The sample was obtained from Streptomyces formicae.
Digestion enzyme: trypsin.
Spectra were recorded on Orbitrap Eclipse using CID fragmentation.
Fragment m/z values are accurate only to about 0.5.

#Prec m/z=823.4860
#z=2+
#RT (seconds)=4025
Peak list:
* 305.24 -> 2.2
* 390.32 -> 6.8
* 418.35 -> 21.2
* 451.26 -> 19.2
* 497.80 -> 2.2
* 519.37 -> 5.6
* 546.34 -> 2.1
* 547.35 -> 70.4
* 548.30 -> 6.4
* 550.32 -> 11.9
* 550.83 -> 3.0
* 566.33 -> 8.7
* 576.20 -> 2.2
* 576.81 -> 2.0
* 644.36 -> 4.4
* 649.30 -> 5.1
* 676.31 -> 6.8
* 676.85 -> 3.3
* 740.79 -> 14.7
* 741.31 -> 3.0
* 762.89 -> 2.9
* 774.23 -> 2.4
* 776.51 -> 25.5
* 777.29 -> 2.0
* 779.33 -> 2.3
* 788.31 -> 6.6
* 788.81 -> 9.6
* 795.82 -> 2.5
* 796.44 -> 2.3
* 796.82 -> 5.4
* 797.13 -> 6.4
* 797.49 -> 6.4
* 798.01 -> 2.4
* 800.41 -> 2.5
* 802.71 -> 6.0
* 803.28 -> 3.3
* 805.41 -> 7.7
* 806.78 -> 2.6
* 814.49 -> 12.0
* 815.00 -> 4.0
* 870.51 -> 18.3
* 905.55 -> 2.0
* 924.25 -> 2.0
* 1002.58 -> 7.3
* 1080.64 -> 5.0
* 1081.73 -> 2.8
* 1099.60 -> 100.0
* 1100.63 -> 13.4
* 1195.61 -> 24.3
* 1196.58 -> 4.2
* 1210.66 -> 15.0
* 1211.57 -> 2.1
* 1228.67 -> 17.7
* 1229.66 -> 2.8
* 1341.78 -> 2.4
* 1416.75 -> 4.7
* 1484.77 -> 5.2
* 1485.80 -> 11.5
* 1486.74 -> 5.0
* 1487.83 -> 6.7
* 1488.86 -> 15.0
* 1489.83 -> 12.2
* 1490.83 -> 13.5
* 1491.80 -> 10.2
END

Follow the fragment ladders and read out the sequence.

Neutral precursor mass: 1644.957 Da, from m/z 823.4860 at charge 2+.

Stepping through the y ions from the C-terminus, beginning from water plus a proton (19.018):
y1 451.26: +432.24 = K(+304.21)
y2 566.33: +115.07 = D
y4 776.51: +210.18 = a gap consistent with L/I + P
y5 905.55: +129.04 = E
y6 1002.58: +97.03 = P
y7 1099.60: +97.02 = P
y8 1228.67: +129.07 = E
Last y ion to whole peptide (MH+): 417.29 = L/I with the terminal +304.21

Take a proton (1.007) as the start and read the b series from the N-terminus:
b1 418.35: +417.34 = L/I with the terminal +304.21
b2 547.35: +129.00 = E
b3 644.36: +97.01 = P
b4 741.31: +96.95 = P
b5 870.51: +129.20 = E
b7 1080.64: +210.13 = a gap consistent with L/I + P
b8 1195.61: +114.97 = D
From the final b ion to the whole peptide (MH+ minus water): 432.34 = K(+304.21)

These singly charged ions give only part of the sequence: [TMTpro]-LEPPE[210.13 Da]DK[TMTpro]. L stands for leucine or isoleucine, which have the same mass.

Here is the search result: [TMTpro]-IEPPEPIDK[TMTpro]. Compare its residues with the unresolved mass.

- PI: calculated 210.137, observed 210.13
Total: 1644.958 Da calculated, 1644.957 Da from the precursor.

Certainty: very strong
Matched peaks: 1099.60 -> y7; 547.35 -> b2; 776.51 -> y4; 1195.61 -> b8; 418.35 -> b1; 451.26 -> y1; 870.51 -> b5; 1228.67 -> y8; 1210.66 -> y8-H2O; 1100.63 -> y7 isotope; 814.49 -> p-H2O^2; 550.32 -> y7^2; 566.33 -> y2; 1002.58 -> y6; 390.32 -> a1; 519.37 -> a2; 1080.64 -> b7; 644.36 -> b3; 1196.58 -> b8 isotope; 741.31 -> b4; 1229.66 -> y8 isotope; 905.55 -> y5